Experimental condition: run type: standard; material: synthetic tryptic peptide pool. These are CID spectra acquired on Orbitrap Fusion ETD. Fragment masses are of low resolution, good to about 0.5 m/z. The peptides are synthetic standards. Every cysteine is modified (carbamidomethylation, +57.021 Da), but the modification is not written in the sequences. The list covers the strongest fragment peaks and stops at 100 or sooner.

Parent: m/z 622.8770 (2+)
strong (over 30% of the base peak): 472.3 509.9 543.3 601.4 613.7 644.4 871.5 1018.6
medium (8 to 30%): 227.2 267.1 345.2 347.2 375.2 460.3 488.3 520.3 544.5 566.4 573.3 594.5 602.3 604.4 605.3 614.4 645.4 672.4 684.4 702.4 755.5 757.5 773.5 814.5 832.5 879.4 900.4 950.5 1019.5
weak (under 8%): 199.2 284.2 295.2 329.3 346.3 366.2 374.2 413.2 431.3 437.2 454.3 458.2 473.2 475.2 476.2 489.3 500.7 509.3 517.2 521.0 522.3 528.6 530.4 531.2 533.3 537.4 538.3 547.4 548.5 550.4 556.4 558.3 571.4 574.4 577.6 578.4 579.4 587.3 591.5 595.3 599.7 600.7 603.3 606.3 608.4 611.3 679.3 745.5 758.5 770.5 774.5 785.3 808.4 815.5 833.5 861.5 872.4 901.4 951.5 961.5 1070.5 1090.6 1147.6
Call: LIFGGITAPTVR
Match probability: 0.55
Alternative assignments: LFIGGITAPTVR (confidence 0.20)
Two adjacent residues could be the other way round.
Measured neutral mass: 1243.739 Da
Explained peaks (first sequence):
199.2	a2
227.2	b2
374.2	b3
375.2	y3
413.2	b4-H2O
431.3	b4
454.3	y4-H2O
460.3	a5
472.3	y4
473.2	y4 13C
488.3	b5
489.3	b5 13C
509.9	y10 2+
543.3	y5
544.5	y5 13C
566.4	y11 2+
601.4	b6
602.3	b6 13C
613.7	p-H2O 2+
644.4	y6
645.4	y6 13C
684.4	b7-H2O
702.4	b7
745.5	a8
755.5	b8-H2O
757.5	y7
758.5	y7 13C
773.5	b8
774.5	b8 13C
814.5	y8
815.5	y8 13C
871.5	y9
872.4	y9 13C
1018.6	y10
1019.5	y10 13C
1070.5	b11